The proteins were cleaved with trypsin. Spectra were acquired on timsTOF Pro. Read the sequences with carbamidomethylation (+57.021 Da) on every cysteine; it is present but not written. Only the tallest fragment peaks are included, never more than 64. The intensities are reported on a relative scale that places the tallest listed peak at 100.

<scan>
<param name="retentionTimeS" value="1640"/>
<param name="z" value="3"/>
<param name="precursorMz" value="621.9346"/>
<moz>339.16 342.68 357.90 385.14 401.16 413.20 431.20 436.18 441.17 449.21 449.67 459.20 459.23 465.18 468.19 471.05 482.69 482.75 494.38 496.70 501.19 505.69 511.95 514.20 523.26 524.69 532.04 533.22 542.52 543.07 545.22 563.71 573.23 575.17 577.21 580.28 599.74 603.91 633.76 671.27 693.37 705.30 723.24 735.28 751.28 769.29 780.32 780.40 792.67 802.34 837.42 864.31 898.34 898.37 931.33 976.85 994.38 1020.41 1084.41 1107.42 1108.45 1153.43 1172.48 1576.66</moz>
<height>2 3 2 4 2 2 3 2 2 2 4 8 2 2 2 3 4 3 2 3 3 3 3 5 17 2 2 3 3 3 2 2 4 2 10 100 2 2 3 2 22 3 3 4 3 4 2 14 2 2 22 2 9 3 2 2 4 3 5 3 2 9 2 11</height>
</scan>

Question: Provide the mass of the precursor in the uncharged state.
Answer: The calculation (m/z − 1.00728) × 3 returns 1862.782 Da.

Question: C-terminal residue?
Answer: It is arginine (R).

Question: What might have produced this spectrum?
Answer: YGTHYM[Oxidation]EEGSLGGQYR, high

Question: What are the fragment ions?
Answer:
  523.26 y4
  580.28 y5
  693.37 y6
  780.40 y7
  837.42 y8
  459.20 b4
  769.29 b6
  385.14 b6²⁺
  898.34 b7
  449.67 b7²⁺
  514.20 b8²⁺
  1084.41 b9
  671.27 b12²⁺
  449.21 y3-NH3
  705.30 b6-CH4SO
  751.28 b6-H2O
  1153.43 b10-H2O
  577.21 b10-H2O²⁺
  633.76 b11-H2O²⁺
  431.20 a4

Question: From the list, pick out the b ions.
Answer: b4, b6, b7, b8, b9 and b12.